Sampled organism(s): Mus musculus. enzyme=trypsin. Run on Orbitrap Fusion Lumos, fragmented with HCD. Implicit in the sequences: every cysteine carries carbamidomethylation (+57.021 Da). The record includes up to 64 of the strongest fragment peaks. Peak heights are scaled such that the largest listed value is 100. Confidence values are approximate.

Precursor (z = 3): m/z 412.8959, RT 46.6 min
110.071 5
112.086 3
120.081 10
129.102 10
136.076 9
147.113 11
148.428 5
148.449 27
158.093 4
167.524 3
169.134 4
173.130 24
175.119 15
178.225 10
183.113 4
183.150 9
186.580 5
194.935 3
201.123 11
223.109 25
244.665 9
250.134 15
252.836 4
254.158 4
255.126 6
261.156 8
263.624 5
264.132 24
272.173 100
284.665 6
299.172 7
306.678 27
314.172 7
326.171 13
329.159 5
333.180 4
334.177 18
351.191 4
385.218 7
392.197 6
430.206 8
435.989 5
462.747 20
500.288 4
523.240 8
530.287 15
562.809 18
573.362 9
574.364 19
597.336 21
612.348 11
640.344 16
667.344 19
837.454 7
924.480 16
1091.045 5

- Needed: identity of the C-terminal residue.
  R = arginine.

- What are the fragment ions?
  175.119,y1 +R
272.173,y2 +P
500.288,y4 +ID
597.336,y5 +P
299.172,y5++
329.159,b3 +GDR
430.206,b4 +T
264.132,b5++ +P
640.344,b6 +L
158.093,y1-NH3
255.126,b5-H2O++
612.348,a6
326.171,int PID
112.086,immonium R-NH3

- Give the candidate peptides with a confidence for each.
  1. GDRTPLPIDPR (prob. 0.99)

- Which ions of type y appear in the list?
  y1, y2, y4 and y5.

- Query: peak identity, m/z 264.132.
  Peak m/z 264.132 -> b5++: the first 5 residues (GDRTP), charge 2+.

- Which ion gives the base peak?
  m/z 272.173 = y2; the last 2 residues (PR), charge 1+.